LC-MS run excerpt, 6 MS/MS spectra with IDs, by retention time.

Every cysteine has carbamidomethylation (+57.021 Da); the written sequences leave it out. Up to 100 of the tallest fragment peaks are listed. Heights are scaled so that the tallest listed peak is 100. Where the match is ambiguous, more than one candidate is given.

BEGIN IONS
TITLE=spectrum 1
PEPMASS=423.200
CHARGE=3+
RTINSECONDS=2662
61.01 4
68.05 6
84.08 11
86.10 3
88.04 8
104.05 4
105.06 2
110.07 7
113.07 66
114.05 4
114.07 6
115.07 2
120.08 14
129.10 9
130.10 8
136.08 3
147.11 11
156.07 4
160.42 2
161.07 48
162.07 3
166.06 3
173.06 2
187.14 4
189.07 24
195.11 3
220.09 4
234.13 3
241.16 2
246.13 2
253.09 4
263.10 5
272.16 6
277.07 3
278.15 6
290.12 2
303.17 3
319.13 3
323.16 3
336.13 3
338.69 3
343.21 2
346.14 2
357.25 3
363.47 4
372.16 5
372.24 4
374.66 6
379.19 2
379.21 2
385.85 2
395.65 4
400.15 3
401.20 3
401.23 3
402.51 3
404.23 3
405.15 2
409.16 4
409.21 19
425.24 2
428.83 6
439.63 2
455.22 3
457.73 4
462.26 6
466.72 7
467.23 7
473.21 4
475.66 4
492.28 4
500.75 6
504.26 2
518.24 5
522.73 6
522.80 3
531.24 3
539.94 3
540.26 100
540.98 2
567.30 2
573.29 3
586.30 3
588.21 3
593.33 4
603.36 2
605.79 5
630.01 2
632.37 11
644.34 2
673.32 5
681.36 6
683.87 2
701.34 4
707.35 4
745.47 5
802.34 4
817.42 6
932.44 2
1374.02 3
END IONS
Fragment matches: 84.08 is immonium K-NH3 | 86.10 is immonium L/I | 88.04 is immonium D | 104.05 is immonium M | 110.07 is immonium H | 120.08 is immonium F | 129.10 is y1-H2O | 147.11 is y1 | 161.07 is a2 | 189.07 is b2 | 278.15 is y2 | 336.13 is b3 | 379.19 is y3 | 409.21 is y7^2+ | 466.72 is y8^2+ | 492.28 is y4 | 540.26 is y9^2+ | 588.21 is b5 | 593.33 is y5 | 605.79 is y10^2+ | 817.42 is y7 | 932.44 is y8
Ranked matches:
1. GMFDHSTITMK - 99%
Mods: none; Explained intensity: 47%; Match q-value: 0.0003; From protein: Caffeic acid 3-O-methyltransferase (L484_002595, W9RKB7); Protein positions: 179-189

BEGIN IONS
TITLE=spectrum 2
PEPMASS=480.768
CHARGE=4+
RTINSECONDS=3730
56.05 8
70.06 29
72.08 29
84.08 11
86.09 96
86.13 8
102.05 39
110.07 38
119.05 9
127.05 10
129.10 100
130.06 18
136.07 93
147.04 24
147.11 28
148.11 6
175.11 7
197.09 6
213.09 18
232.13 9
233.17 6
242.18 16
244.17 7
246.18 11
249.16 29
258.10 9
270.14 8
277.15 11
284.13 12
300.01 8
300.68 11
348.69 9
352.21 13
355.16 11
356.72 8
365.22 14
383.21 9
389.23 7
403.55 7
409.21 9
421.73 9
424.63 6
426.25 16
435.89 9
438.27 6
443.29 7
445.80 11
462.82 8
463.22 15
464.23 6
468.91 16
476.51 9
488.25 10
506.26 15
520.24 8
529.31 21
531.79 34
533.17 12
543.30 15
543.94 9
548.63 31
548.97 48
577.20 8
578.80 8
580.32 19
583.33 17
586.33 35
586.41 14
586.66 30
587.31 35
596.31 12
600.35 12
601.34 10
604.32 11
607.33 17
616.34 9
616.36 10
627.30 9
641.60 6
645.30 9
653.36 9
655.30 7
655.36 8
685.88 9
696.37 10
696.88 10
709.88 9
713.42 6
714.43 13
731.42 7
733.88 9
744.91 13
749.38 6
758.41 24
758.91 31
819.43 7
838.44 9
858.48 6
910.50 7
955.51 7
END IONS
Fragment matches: 70.06 is immonium P | 72.08 is immonium V | 86.09 is immonium L/I | 110.07 is immonium H | 129.10 is y1-H2O | 136.07 is immonium Y | 147.11 is y1 | 213.09 is internal PD | 246.18 is y2 | 249.16 is a2 | 277.15 is b2 | 300.68 is y5^2+ | 365.22 is b6^2+ | 383.21 is internal PWV | 476.51 is parent-NH3^4+ | 529.31 is y4 | 531.79 is y9^2+ | 548.63 is y14^3+ | 548.97 is y14^3+ 13C | 583.33 is y5-NH3 | 586.33 is y15^3+ | 587.31 is y10-H2O^2+ | 596.31 is y10^2+ | 600.35 is y5 | 604.32 is b10^2+ | 616.34 is b5 | 696.37 is b12^2+ | 696.88 is b12^2+ 13C | 709.88 is y12^2+ | 713.42 is y6 | 744.91 is b13^2+ | 758.41 is y13^2+ | 858.48 is b7 | 955.51 is b8
Ranked matches:
1. YLKPNLEPDHIAPWVK - 99%
Mods: none; Explained intensity: 55%; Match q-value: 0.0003; From protein: Protein disulfide-isomerase (L484_013361, W9R743); Protein positions: 336-351

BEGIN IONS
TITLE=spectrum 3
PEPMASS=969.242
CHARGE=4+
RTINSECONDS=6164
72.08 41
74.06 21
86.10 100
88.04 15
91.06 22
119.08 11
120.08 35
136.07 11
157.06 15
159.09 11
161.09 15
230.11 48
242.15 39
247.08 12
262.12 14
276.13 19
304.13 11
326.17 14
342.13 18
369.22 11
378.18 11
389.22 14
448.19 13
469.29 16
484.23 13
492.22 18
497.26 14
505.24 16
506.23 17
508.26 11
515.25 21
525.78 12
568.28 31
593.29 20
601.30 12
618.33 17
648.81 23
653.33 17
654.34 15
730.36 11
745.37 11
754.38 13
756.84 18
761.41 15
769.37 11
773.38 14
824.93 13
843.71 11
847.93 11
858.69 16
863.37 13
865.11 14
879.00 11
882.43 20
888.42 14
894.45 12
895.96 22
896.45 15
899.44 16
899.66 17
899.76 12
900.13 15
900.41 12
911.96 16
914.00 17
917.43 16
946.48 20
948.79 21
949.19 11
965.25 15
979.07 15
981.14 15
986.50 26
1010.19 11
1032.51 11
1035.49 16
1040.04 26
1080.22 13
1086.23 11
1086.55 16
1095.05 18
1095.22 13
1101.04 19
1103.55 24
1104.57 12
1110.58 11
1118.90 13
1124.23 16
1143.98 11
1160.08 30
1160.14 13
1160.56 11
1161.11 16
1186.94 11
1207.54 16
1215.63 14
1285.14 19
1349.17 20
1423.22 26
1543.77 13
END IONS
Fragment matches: 72.08 is immonium V | 86.10 is immonium L/I | 120.08 is immonium F | 136.07 is immonium Y | 159.09 is immonium W | 230.11 is b2 | 497.26 is y4 | 505.24 is b4 | 601.30 is b5-NH3 | 618.33 is b5 | 754.38 is y6 | 895.96 is y16^2+ | 899.44 is b9-H2O | 900.41 is b9-NH3 | 911.96 is y34^4+ | 917.43 is b9 | 946.48 is y17^2+ | 986.50 is y27^3+ | 1010.19 is y28^3+ | 1086.23 is y31^3+ | 1095.05 is y20-NH3^2+ | 1103.55 is y20^2+ | 1160.08 is y21^2+ | 1160.56 is b11-NH3 | 1215.63 is y34^3+ | 1285.14 is y23^2+ | 1349.17 is y25^2+
Ranked matches:
1. TQFQLGNGALFGASYIQSVTPHLSLGGEVFWAGQHR - 90%
Mods: none; Explained intensity: 35%; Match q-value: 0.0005; From protein: Mitochondrial import receptor subunit TOM40-1-like protein (L484_021734, W9RWE4); Protein positions: 154-189

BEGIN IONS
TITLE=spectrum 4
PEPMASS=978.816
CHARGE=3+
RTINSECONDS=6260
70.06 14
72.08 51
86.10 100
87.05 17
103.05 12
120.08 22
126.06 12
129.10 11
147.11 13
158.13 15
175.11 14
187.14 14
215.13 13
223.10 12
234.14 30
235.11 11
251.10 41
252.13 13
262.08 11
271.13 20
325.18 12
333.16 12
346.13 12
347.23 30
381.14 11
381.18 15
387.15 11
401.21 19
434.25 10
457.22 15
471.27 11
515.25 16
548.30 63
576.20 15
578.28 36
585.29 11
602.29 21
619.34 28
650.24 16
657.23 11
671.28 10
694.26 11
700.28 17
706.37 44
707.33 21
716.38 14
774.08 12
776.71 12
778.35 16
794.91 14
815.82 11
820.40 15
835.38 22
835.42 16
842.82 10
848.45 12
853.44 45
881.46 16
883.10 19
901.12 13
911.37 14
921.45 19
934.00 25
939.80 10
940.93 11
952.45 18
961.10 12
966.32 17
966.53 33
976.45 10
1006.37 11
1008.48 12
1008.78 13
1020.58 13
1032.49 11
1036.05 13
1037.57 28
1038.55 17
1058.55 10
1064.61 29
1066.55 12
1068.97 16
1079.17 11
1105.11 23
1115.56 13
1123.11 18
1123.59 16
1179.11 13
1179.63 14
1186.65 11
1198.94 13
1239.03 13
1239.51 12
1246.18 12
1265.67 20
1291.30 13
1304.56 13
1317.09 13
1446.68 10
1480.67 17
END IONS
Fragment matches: 72.08 is immonium V | 86.10 is immonium L/I | 87.05 is immonium N | 120.08 is immonium F | 147.11 is y1 | 234.14 is y2 | 251.10 is b2 | 347.23 is y3 | 434.25 is y4 | 548.30 is y6 | 578.28 is b5 | 619.34 is y7 | 706.37 is y8 | 707.33 is b6 | 820.40 is b7 | 835.42 is y9-H2O | 853.44 is y9 | 921.45 is b8 | 966.53 is y10 | 1032.49 is b9-H2O | 1037.57 is y11 | 1265.67 is y13
Ranked matches:
1. SYVVEELTEDSFNGVDIALFSAGGSISK - 99%
Mods: none; Explained intensity: 39%; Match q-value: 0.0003; From protein: aspartate-semialdehyde dehydrogenase (L484_005522, W9R0S2); Protein positions: 88-115

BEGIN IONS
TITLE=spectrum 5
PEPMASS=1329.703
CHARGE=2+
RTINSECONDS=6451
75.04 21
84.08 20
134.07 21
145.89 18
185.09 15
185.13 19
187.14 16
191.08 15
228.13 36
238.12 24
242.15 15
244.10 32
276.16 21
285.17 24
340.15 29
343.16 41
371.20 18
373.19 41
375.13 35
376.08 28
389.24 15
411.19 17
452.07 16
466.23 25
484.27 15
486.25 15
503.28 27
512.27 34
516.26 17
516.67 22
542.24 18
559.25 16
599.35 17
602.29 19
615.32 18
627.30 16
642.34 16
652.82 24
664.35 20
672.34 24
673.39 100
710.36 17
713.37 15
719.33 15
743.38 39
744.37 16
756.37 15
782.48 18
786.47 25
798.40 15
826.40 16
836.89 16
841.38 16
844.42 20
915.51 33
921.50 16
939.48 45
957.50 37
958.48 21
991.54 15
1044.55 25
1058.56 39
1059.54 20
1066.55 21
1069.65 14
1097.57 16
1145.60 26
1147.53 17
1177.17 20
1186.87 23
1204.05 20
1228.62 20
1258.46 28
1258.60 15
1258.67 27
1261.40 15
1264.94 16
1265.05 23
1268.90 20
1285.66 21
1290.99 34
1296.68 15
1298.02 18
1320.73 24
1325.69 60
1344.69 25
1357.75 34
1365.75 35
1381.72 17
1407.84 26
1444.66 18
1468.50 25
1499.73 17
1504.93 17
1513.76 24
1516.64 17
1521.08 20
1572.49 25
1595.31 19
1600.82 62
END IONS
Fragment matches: 84.08 is immonium K-NH3 | 185.13 is b2 | 276.16 is y2 | 343.16 is internal GGEV | 373.19 is internal IMQ | 375.13 is internal MQD | 389.24 is y3 | 486.25 is y4-NH3 | 503.28 is y4 | 559.25 is b5 | 599.35 is y5-NH3 | 672.34 is b6 | 673.39 is y6 | 743.38 is b7 | 786.47 is y7 | 826.40 is b8-H2O | 844.42 is b8 | 915.51 is y8 | 939.48 is b9-H2O | 957.50 is b9 | 1044.55 is y9 | 1058.56 is b10 | 1097.57 is b11-H2O | 1145.60 is y10 | 1228.62 is y23-H2O^2+ | 1258.67 is y11 | 1285.66 is y24-NH3^2+ | 1357.75 is y12 | 1600.82 is y15
Ranked matches:
1. AIMQDLATLTGGEVITEELGLNIEK - 99%
Mods: none; Explained intensity: 37%; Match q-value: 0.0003; From protein: Chaperonin CPN60-2 (L484_015157, W9SB24); Protein positions: 318-342

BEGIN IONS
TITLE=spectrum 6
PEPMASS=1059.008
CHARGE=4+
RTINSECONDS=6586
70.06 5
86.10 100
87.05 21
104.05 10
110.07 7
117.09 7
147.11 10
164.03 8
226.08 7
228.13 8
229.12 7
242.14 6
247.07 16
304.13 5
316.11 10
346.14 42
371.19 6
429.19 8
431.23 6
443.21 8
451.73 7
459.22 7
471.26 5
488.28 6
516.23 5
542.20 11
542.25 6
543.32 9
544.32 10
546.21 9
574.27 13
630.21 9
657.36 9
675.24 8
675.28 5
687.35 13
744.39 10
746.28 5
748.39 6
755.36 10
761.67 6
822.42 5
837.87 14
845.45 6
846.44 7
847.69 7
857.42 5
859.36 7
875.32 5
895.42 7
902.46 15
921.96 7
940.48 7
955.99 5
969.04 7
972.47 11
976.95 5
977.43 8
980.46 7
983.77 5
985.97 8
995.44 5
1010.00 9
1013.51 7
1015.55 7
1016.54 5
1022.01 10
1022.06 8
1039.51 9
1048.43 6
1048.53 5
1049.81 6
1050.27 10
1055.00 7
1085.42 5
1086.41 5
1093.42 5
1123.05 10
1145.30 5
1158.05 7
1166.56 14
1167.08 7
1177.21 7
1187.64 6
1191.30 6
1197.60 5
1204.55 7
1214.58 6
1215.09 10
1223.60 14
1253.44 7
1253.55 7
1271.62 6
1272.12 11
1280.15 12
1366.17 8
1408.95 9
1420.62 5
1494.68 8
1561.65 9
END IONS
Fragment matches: 70.06 is immonium P | 86.10 is immonium L/I | 87.05 is immonium N | 104.05 is immonium M | 110.07 is immonium H | 228.13 is internal LN | 247.07 is b2 | 346.14 is b3 | 443.21 is internal DVID | 451.73 is y9^2+ | 459.22 is b4 | 543.32 is y5 | 574.27 is b5 | 657.36 is y6 | 687.35 is b6 | 744.39 is y7 | 845.45 is y8 | 902.46 is y9 | 921.96 is y17^2+ | 972.47 is y18^2+ | 1013.51 is y19-NH3^2+ | 1015.55 is y10 | 1022.01 is y19^2+ | 1048.53 is y20-H2O^2+ | 1123.05 is y21^2+ | 1158.05 is y22-NH3^2+ | 1166.56 is y22^2+ | 1187.64 is y12 | 1214.58 is y23-H2O^2+ | 1215.09 is y23-NH3^2+ | 1223.60 is y23^2+ | 1271.62 is y24-NH3^2+ | 1272.12 is y24-NH3^2+ 13C | 1280.15 is y24^2+ | 1561.65 is b14
Ranked matches:
1. MDVIDLEDDSIDAEILNSMAVTNEHFQTALGTSNPSALR - 99%
Mods: none; Explained intensity: 50%; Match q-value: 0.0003; From protein: Cell division cycle protein 48-like protein (L484_024355, W9RWY6); Protein positions: 417-455

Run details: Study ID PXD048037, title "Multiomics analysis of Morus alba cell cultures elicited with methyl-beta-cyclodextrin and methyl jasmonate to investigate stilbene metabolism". Sampled organism(s): Morus alba. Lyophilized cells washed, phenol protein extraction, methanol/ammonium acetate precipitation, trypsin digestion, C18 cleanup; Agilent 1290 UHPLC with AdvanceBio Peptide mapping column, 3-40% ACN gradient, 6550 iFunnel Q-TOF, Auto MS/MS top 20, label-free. Enzymatic digestion was performed using trypsin. Acquisition details: instrument 6550 iFunnel Q-TOF LC/MS, fragmentation CID.